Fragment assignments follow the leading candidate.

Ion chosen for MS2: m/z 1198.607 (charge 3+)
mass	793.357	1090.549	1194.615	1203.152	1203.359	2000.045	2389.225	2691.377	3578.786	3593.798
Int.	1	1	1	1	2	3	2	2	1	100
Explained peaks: 3593.798 parent
Ranked matches:
  (pyro)-QC(cam)IVAHPVNPPYYVPLVELVPHPETAPATMDR: 0.60
  YYRITYGETGGNSPVQEFTVPGSKSTATINNIK selected as M+1: 0.15
  something else: 0.25

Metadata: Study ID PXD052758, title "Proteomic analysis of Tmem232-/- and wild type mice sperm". The sample under study is from Mus musculus. Digestion enzyme: trypsin. The mass spectrometer used for acquisition was timsTOF Pro. Multiply charged fragments may be listed at their singly charged m/z, since the data were charge-deconvoluted.